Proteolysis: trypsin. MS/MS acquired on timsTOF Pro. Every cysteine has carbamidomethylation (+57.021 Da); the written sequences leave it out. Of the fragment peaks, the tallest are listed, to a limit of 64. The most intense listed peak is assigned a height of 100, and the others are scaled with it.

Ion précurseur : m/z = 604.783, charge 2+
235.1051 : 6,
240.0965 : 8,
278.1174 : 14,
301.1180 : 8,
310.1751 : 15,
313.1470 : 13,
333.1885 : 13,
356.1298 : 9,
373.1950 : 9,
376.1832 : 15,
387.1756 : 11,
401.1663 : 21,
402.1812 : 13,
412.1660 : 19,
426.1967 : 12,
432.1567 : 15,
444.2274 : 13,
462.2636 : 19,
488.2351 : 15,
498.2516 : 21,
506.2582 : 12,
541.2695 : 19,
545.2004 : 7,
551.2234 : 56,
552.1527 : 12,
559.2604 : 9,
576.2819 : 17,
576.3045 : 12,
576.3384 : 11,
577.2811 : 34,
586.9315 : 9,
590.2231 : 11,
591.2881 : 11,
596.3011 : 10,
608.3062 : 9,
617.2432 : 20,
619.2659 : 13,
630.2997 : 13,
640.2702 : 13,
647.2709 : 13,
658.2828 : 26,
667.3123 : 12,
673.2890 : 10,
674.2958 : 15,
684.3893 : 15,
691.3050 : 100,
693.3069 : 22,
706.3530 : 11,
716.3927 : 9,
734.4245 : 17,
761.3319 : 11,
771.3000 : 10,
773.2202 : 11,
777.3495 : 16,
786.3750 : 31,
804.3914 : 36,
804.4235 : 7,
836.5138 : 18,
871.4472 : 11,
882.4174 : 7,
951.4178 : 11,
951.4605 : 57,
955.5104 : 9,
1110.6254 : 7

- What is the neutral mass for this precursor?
  (m/z − 1.00728) × 2 = 1207.551 Da.

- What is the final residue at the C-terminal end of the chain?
  Lysine, i.e. K.

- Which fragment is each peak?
  y(2) +WK = 333.1885 | y(5) +GDA = 576.2819 | y(6) +D = 691.3050 | y(7) +L = 804.3914 | y(8) +F = 951.4605 | y(5)-17 = 559.2604 | y(7)-18 = 786.3750 | b(2)-18 = 240.0965 | b(6)-17 = 673.2890 | int(LDGD) = 401.1663

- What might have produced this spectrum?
  1) EQFLDGDAWK - secure, 99%

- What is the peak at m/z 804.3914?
  The m/z 804.3914 peak is y(7), meaning the last 7 residues (LDGDAWK), charge 1+.

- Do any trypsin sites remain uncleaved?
  No.

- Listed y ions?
  y2, y5, y6, y7 and y8.

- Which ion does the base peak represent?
  m/z 691.3050: y(6), the last 6 residues (DGDAWK), charge 1+.